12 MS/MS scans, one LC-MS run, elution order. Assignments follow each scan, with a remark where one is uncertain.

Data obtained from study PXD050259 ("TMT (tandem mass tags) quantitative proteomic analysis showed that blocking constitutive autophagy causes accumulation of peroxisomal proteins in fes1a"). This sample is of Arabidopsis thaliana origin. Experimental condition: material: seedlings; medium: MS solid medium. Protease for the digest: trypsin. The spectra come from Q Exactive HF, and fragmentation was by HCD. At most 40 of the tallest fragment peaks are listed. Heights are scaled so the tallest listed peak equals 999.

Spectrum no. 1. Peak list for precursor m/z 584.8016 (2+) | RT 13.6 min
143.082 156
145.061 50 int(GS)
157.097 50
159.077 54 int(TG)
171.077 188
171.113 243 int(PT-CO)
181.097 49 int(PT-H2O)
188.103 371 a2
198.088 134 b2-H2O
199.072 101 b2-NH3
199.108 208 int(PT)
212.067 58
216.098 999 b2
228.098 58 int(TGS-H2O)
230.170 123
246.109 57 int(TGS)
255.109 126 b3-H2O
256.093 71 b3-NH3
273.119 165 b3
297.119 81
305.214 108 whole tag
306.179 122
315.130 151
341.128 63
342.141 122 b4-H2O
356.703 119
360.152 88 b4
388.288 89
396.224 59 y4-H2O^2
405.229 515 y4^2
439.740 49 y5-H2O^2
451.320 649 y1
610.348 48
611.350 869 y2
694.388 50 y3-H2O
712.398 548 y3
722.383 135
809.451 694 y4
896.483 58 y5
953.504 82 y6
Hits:
  NTGSPTC[+57.0215]K[+304.2071]: 99%

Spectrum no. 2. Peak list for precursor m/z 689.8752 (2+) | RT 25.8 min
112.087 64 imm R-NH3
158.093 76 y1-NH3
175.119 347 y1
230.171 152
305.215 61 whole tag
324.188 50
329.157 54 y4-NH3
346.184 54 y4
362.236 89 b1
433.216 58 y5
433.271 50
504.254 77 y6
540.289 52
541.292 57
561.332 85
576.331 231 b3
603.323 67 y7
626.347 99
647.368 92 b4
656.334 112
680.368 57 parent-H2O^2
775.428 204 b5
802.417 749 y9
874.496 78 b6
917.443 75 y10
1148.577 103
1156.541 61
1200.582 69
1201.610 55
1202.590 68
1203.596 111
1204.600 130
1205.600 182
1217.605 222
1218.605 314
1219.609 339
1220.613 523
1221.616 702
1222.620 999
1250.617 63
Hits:
  [+304.2071]-GVDAQVASGGGR isolated at M+1: 99%

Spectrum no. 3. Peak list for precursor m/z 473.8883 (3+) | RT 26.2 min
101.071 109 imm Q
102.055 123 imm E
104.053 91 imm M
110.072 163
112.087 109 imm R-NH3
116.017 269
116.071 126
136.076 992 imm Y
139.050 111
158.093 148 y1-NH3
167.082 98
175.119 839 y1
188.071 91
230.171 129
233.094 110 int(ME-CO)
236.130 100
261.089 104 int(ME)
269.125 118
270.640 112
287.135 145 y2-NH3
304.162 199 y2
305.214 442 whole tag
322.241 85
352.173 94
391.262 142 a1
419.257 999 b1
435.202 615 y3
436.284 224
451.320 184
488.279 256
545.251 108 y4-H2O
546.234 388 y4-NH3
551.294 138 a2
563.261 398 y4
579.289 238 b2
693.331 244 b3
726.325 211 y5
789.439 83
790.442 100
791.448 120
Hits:
  [+304.2071]-NC[+57.0215]NYQMER isolated at M+1: 99%

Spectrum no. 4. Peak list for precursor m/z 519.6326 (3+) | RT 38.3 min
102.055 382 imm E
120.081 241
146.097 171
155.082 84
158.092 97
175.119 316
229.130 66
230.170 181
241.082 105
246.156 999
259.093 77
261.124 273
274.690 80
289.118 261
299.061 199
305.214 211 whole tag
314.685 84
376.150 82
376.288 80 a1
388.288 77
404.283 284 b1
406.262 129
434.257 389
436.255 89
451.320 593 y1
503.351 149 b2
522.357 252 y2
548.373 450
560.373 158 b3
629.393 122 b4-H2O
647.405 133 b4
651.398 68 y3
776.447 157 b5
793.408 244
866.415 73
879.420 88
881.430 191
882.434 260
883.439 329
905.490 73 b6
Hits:
  [+304.2071]-VVGSEEEAK[+304.2071] isolated at M+1: 99%

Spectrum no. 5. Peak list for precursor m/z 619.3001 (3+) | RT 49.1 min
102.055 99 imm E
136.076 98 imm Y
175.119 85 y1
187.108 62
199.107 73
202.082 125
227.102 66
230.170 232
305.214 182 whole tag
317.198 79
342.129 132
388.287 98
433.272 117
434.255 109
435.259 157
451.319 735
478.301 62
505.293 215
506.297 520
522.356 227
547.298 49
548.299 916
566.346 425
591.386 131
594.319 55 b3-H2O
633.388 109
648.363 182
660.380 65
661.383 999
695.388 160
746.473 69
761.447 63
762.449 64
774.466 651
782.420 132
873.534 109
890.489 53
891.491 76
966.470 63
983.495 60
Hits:
  [+304.2071]-YGSM[+15.9949]SLDEQSYVR isolated at M+1: 40%
  another sequence or form: 60%

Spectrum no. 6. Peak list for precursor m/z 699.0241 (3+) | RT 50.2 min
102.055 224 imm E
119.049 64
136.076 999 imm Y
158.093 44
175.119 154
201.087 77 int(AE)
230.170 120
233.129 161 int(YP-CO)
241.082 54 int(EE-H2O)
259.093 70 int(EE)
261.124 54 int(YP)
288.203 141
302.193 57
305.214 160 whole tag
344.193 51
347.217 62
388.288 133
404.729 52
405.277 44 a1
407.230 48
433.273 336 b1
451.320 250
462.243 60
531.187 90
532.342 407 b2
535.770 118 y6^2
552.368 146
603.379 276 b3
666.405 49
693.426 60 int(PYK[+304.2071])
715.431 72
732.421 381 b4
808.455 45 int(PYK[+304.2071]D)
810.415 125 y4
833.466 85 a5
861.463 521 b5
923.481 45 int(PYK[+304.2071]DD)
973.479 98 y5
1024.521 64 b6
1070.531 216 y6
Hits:
  [+304.2071]-QVAEEYPYK[+304.2071]DDE isolated at M+1: 99%

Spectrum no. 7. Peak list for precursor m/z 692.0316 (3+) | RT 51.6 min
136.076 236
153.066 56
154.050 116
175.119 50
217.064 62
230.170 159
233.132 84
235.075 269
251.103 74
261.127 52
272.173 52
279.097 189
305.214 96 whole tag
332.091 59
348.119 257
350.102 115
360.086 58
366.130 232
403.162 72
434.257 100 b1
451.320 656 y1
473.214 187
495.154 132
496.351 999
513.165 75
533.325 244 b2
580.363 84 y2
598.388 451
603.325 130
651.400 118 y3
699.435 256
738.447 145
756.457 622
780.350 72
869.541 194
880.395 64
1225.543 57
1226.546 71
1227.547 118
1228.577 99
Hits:
  [+304.2071]-EVPTEDGM[+15.9949]ELAEK[+304.2071] isolated at M+2: 75%
  another sequence or form: 25%

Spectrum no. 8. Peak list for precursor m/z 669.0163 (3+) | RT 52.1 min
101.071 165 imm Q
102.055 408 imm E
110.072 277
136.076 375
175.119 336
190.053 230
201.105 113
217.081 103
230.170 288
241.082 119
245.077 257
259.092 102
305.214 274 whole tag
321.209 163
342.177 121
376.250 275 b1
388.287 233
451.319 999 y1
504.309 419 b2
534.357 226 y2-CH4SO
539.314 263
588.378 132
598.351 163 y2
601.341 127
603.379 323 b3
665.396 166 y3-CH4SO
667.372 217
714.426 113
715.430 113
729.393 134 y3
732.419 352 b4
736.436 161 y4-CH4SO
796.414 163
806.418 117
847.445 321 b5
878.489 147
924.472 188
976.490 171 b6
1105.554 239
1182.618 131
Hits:
  [+304.2071]-AQVEDEEVAMM[+15.9949]K[+304.2071] isolated at M+1: 95%

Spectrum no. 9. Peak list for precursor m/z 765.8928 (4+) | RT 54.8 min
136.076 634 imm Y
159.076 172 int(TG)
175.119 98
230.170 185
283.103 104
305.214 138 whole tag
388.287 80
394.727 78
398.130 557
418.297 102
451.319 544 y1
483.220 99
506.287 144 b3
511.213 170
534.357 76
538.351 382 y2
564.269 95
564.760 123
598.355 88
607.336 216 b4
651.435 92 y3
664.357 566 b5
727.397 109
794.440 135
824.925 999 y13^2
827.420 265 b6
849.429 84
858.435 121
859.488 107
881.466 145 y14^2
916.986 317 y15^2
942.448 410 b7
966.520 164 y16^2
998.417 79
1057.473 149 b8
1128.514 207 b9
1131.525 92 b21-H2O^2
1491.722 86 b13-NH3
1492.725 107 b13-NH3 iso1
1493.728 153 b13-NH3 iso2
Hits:
  [+304.2071]-GGSTGYDN[+0.9840]AVALPAGGRGDEEELSK[+304.2071] isolated at M+1: 90%

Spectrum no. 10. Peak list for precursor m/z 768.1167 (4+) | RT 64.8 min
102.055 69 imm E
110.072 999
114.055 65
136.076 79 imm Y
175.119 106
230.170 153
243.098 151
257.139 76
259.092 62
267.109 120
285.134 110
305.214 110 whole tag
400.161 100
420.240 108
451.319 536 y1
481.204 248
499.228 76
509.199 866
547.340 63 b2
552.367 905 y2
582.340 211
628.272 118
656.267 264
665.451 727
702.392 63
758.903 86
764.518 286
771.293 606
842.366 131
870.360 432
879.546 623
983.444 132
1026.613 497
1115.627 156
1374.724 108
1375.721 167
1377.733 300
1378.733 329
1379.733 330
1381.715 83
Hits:
  [+304.2071]-LEAQGN[+0.9840]STGGTSWDDGSDYDGVTK[+304.2071]: 45%
  [+304.2071]-LEAQGNSTGGTSWDDGSDYDGVTK[+304.2071] isolated at M+1: 10%
  [+304.2071]-LEAQ[+0.9840]GNSTGGTSWDDGSDYDGVTK[+304.2071]: 10%
  another sequence or form: 35%

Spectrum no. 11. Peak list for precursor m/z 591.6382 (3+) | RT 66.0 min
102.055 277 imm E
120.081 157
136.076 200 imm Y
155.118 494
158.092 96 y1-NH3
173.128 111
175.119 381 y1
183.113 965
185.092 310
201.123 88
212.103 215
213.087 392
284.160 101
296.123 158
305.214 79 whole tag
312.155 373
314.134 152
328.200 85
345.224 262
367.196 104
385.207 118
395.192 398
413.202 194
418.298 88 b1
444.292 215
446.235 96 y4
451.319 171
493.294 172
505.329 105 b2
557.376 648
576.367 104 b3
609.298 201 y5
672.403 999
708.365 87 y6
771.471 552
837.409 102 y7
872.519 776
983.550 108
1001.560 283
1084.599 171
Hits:
  [+304.2071]-LSATEEEVYEAAR isolated at M+1: 90%

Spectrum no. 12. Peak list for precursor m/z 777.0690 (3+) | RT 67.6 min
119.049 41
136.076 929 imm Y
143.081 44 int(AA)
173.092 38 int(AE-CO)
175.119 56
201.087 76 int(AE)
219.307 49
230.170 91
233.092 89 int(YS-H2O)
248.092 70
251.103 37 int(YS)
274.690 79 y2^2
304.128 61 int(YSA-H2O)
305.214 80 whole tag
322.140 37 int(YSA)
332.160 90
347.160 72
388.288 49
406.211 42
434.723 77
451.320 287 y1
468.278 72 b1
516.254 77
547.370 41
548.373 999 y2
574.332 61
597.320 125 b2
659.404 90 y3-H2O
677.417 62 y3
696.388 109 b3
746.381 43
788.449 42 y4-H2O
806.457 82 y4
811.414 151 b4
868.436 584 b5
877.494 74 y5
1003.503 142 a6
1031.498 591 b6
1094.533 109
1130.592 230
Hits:
  [+304.2071]-YEVDGYVYSAAEEPK[+304.2071] isolated at M+1: 99%